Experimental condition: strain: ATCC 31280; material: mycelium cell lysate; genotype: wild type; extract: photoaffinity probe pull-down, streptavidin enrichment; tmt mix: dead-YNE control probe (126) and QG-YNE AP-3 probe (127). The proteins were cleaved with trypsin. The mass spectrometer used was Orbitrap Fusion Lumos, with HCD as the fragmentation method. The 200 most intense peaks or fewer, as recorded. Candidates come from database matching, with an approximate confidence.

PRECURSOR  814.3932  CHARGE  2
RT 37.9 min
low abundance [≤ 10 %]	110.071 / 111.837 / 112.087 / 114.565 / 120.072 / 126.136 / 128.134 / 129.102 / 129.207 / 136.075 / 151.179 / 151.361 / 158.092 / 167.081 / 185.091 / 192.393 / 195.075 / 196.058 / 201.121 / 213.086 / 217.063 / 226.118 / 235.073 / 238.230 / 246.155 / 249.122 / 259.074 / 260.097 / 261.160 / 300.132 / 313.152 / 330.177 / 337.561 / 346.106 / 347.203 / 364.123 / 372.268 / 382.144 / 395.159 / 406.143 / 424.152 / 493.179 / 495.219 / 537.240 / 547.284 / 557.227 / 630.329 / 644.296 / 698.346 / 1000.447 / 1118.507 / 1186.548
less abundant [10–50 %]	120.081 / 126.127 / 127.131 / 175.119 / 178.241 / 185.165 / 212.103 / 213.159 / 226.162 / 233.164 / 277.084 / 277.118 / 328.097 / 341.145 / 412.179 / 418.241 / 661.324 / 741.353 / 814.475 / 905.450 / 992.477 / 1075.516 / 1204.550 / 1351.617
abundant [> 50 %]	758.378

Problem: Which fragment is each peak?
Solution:
112.087  immonium R-NH3
120.081  immonium F
158.092  y1-NH3
175.119  y1
185.165  a2
212.103  internal-PN
213.159  b2
217.063  internal-M(+15.99)S-H2O
233.164  internal-LF-CO
235.073  internal-M(+15.99)S
246.155  y2
249.122  internal-FE-CO
259.074  internal-EM(+15.99)-H2O
261.160  internal-LF
277.084  internal-EM(+15.99)
277.118  internal-FE
330.177  y3-NH3
341.145  internal-PNE
347.203  y3
382.144  internal-M(+15.99)SF
406.143  internal-FEM(+15.99)-H2O
412.179  internal-PNEA
418.241  y4
424.152  internal-FEM(+15.99)
537.240  internal-LFEM(+15.99)
547.284  y5
644.296  y6-NH3
661.324  y6
741.353  y7-NH3
758.378  y7
905.450  y8
992.477  y9
1075.516  y10-CH4SO
1204.550  y11-CH4SO
1351.617  y12-CH4SO

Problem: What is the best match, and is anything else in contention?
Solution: VLFEM(+15.99)SFPNEATAR - 99%

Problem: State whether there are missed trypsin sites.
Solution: Zero.

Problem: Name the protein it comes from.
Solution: Large ribosomal subunit protein uL16 (rplP, A0AA45L2T7), residues 102 to 115.

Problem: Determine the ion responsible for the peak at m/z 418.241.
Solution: The ion observed at m/z 418.241 is y4. It represents the last 4 residues (ATAR), charge 1+.

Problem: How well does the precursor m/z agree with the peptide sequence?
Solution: Calculated m/z: 814.3929; error: +0.4 ppm.